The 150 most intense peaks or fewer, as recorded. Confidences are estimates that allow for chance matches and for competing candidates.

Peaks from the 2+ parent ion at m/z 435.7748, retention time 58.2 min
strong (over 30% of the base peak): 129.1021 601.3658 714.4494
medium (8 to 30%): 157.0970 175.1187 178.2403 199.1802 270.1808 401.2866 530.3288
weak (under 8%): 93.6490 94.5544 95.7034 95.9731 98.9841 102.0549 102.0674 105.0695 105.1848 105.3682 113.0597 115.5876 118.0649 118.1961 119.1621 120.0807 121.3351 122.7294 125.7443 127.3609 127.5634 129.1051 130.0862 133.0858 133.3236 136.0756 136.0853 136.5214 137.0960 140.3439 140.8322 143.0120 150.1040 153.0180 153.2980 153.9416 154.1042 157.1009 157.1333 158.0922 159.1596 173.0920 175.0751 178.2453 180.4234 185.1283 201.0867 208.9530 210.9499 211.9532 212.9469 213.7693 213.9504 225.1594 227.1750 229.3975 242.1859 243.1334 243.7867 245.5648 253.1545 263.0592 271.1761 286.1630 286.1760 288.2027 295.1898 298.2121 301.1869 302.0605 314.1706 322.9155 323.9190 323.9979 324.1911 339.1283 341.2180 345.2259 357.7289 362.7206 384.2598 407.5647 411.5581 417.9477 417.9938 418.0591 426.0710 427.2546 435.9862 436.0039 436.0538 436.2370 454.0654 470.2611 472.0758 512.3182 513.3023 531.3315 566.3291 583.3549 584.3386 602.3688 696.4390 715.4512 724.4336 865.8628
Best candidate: [+43.0058]-LLAEILR
Posterior probability: 0.90
Chemical formula: C39H71N11O11 | Calculated mass: 869.5335 Da | Precursor error: +1.8 ppm | Cleavages seen: 6 of 6 | Residues the ladder does not order: none
Ion assignments: 102.0549 [imm(E)]; 129.1021 [a(1)+]; 157.0970 [b(1)+]; 157.1333 [LA-CO internal]; 158.0922 [y(1)-NH3+]; 173.0920 [AE-CO internal]; 175.1187 [y(1)+]; 185.1283 [LA internal]; 199.1802 [IL-CO internal]; 201.0867 [AE internal]; 227.1750 [IL internal]; 242.1859 [a(2)+]; 243.1334 [EI internal]; 270.1808 [b(2)+]; 271.1761 [y(2)-NH3+]; 288.2027 [y(2)+]; 301.1869 [y(5)++]; 314.1706 [LAE internal]; 341.2180 [b(3)+]; 357.7289 [y(6)++]; 384.2598 [y(3)-NH3+]; 401.2866 [y(3)+]; 427.2546 [LAEI internal]; 470.2611 [b(4)+]; 512.3182 [y(4)-H2O+]; 513.3023 [y(4)-NH3+]; 530.3288 [y(4)+]; 531.3315 [y(4)+ isotope]; 584.3386 [y(5)-NH3+]; 601.3658 [y(5)+]; 602.3688 [y(5)+ isotope]; 714.4494 [y(6)+]; 715.4512 [y(6)+ isotope]

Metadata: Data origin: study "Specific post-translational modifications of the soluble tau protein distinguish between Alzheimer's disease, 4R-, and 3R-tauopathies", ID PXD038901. The sample is from Homo sapiens. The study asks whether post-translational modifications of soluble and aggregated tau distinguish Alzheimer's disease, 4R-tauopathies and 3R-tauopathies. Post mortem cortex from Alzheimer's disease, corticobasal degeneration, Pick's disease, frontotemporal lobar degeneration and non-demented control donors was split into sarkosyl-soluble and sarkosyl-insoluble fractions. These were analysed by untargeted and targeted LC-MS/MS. The sample: material: post mortem brain cortex. Cleavage enzyme: trypsin. Precursors were fragmented using HCD; instrument: Orbitrap Fusion Lumos.